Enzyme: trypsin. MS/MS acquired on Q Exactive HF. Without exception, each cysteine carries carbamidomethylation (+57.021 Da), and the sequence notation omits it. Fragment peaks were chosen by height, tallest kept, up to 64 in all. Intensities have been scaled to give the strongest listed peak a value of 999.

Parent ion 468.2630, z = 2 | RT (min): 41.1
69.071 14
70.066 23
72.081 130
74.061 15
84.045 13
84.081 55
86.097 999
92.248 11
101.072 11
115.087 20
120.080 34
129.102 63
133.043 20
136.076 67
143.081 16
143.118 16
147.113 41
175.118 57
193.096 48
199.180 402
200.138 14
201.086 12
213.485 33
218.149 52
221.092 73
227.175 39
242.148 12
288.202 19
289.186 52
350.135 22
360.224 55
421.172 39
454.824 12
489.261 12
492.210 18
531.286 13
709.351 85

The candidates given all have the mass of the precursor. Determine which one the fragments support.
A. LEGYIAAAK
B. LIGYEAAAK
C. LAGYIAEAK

The answer is B.

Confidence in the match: highly likely, 90%
Alternatives: IIGYEAAAK (less likely, 10%)
Ions assigned for the first candidate:
84.045  immonium E-18
84.081  immonium K-17
86.097  immonium L/I
115.087  int AA-28
129.102  y1-18
136.076  immonium Y
143.081  int AA
147.113  y1
193.096  int GY-28
199.180  a2
200.138  y2-18
201.086  int EA
218.149  y2
221.092  int GY
227.175  b2
289.186  y3
350.135  int GYE
360.224  y4
421.172  int GYEA
489.261  y5
709.351  y7